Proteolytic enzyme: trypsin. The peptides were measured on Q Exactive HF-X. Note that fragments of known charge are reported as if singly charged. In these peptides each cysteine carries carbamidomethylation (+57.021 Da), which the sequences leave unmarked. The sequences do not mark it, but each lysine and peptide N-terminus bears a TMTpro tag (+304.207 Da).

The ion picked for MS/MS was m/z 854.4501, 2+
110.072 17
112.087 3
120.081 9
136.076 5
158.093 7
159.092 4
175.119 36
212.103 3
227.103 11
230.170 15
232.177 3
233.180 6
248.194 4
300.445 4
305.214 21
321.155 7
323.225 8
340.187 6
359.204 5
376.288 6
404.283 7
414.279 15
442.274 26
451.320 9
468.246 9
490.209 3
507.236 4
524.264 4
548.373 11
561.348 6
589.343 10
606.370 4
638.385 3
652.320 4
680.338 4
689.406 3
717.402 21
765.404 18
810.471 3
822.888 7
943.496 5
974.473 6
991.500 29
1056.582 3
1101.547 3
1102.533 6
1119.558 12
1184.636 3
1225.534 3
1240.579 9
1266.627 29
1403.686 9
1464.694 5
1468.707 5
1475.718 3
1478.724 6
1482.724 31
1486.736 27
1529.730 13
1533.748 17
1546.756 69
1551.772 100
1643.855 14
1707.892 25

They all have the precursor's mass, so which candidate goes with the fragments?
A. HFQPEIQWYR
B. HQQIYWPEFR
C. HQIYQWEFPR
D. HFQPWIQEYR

HFQPEIQWYR, listed as A. b and y ion matches: 13 for A, 3 for B, 3 for C and 7 for D.

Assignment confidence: 99%
Fragment matches: 110.07 H immonium, 112.09 R-NH3 immonium, 120.08 F immonium, 136.08 Y immonium, 158.09 y1-NH3, 159.09 W immonium, 175.12 y1, 305.21 cleaved tag, 321.16 y2-NH3, 340.19 internal-PEI, 414.28 a1, 442.27 b1, 468.25 internal-QPEI, 507.24 y3-NH3, 524.26 y3, 561.35 a2, 589.34 b2, 652.32 y4, 689.41 a3, 717.40 b3, 765.40 y5, 943.50 b5, 974.47 y7-NH3, 991.50 y7, 1056.58 b6, 1101.55 y8-H2O, 1102.53 y8-NH3, 1119.56 y8, 1184.64 b7, 1266.63 y9, 1707.89 parent